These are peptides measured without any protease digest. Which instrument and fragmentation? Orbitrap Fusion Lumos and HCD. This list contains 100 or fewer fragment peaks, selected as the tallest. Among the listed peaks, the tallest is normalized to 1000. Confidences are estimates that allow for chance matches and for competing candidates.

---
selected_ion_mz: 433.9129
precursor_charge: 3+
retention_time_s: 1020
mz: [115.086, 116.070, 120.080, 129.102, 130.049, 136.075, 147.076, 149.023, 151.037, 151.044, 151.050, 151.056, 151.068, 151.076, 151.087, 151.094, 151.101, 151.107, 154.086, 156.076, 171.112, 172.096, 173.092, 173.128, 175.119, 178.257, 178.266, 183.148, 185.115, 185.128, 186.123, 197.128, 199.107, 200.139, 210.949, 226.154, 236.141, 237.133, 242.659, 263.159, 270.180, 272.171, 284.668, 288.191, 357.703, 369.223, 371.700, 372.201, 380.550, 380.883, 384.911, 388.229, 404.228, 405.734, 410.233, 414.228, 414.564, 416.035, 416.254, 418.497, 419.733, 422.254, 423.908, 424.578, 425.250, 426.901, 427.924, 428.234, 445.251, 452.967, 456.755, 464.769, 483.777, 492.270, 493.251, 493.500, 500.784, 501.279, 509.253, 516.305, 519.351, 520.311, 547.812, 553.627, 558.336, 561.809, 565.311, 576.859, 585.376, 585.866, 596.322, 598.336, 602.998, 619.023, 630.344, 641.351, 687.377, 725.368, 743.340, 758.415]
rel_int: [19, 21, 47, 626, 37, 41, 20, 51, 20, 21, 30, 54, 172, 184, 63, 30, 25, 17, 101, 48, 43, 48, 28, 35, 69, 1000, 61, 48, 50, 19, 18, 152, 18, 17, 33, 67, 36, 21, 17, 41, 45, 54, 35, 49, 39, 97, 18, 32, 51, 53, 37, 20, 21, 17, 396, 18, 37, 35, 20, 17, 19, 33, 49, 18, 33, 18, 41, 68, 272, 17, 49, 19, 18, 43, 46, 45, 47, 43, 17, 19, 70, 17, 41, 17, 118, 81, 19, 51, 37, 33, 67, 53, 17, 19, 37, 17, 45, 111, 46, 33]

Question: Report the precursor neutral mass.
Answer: Multiplying (m/z − 1.00728) by 3 gives a neutral mass of 1298.717 Da.

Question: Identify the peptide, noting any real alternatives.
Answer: SARRAAELGARAA [high, 99%]

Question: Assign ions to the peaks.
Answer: 236.141 b4++; 371.700 b7++; 388.229 y4; 419.733 b8-NH3++; 428.234 precursor-NH3+++; 445.251 y5; 456.755 b9++; 492.270 b10++; 558.336 y6; 561.809 b11-NH3++; 596.322 b6-NH3; 598.336 y12-NH3++; 687.377 y7; 725.368 b7-NH3; 758.415 y8

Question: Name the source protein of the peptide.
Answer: Glutathione reductase, mitochondrial (GSR, P00390), residues 79 to 91.

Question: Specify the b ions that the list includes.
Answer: b4, b7, b9 and b10.

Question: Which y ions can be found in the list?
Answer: y4, y5, y6, y7 and y8.

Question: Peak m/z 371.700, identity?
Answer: You are looking at b7++ at m/z 371.700, which corresponds to the first 7 residues (SARRAAE), charge 2+.